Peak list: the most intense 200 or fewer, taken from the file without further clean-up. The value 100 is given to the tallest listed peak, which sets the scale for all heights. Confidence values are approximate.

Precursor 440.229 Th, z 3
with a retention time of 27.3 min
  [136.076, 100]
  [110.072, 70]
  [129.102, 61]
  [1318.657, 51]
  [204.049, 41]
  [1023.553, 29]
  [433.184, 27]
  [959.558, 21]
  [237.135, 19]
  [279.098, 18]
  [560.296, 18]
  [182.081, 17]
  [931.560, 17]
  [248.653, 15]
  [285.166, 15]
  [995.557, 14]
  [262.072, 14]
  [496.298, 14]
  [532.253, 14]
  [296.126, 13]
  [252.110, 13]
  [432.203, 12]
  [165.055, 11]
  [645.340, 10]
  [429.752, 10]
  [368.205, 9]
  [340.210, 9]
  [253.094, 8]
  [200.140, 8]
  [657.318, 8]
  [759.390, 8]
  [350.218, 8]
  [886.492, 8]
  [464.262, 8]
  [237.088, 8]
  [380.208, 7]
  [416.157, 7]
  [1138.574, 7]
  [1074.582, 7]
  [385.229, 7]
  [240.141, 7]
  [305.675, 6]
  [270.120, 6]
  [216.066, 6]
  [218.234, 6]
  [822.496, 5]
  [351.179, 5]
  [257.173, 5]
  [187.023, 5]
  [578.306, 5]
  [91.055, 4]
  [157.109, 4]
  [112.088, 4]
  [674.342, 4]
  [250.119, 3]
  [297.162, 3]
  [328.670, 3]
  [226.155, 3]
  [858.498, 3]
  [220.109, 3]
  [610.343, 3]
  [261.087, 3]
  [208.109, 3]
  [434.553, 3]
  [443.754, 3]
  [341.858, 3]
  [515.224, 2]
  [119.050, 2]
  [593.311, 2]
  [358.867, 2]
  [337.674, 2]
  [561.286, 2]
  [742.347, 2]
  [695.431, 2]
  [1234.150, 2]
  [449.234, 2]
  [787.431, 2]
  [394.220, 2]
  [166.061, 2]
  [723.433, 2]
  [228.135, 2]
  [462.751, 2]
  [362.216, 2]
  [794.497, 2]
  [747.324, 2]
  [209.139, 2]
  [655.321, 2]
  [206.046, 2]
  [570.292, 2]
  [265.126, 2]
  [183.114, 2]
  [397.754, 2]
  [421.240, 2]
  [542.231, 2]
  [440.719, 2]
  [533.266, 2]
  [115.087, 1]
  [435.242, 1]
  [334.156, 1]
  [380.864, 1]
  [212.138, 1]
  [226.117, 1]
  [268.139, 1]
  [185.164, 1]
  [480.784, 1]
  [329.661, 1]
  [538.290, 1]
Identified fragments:
y1 +Y: 182.081
y2 +N: 296.126
y3 +H: 433.184
y4 +V: 532.253
y5 +I: 645.340
y6 +N: 759.390
b2 +RQ: 285.166
b3 +M(ox): 432.203
b4 +K: 560.296
b5 +N: 674.342
b5++: 337.674
b6 +I: 787.431
b6++: 394.220
b7 +V: 886.492
b7++: 443.754
b8 +H: 1023.553
y2-NH3: 279.098
y3-NH3: 416.157
y4-NH3: 515.224
y6-NH3: 742.347
b2-NH3: 268.139
b3-CH4SO: 368.205
b4-CH4SO: 496.298
b5-CH4SO: 610.343
b5-NH3: 657.318
b5-H2O++: 328.670
b7-CH4SO: 822.496
b7-NH3++: 435.242
b8-CH4SO: 959.558
a2: 257.173
a7: 858.498
a8: 995.557
prec-NH3+++: 434.553
int NI-CO: 200.140
int VH-CO: 209.139
int NI: 228.135
int VH: 237.135
int HN: 252.110
int IVH: 350.218
int VHN: 351.179
int NIVH: 464.262
immonium H: 110.072
immonium R-NH3: 112.088
immonium Y: 136.076
Putative peptide: RQM(ox)KNIVHNY (confident)
PTMs: oxidation on M3; Chemical formula: C56H91N19O16S; Matched intensity: 58%; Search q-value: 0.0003; Protein's organism: Homo sapiens; Neutral mass: 1317.665 Da; Residues the ladder does not order: R1-Q2

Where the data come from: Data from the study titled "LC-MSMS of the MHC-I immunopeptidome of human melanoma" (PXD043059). The sample was sourced from Homo sapiens. Conditions of this sample: extract: MHC class I immunoprecipitated peptides. The peptides went into the measurement without being digested by a protease. These spectra were measured on orbitrap.